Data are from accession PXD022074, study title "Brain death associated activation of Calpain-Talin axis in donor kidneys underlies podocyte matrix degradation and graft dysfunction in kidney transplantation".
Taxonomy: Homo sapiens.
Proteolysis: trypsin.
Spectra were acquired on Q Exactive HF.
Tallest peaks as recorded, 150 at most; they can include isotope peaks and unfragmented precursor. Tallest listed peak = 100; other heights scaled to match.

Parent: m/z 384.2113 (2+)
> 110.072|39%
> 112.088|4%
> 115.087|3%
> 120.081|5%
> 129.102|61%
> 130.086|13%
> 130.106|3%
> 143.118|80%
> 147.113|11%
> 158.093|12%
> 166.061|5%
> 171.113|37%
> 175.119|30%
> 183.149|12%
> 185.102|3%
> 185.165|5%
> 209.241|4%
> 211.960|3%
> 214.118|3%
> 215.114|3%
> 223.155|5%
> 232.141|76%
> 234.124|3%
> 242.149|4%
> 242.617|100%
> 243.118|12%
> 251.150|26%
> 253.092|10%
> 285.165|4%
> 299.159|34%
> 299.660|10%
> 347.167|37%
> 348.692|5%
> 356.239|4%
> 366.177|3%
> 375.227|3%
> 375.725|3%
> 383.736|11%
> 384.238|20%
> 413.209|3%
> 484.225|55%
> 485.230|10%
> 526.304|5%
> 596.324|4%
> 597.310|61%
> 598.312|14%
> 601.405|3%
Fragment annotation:
175.119 → y1
232.141 → y2
347.167 → y3
484.225 → y4
242.617 → y4(2+)
597.310 → y5
299.159 → y5(2+)
348.692 → y6(2+)
171.113 → b2
158.093 → y1-NH3
215.114 → y2-NH3
143.118 → a2
223.155 → internal-LH-CO
251.150 → internal-LH
253.092 → internal-HD
366.177 → internal-LHD
110.072 → imm(H)
112.088 → imm(R-NH3)
243.118 → y4(2+) isotope
299.660 → y5(2+) isotope
485.230 → y4 isotope
598.312 → y5 isotope
Likeliest peptide: AVLHDGR
Conf.: 0.99
Alternatives: -
PTMs: none; Mass error: -0.7 ppm; Matched intensity: 77%; Bond coverage: 6 of 6; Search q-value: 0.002; Species: Homo sapiens; Order not shown by the fragments: none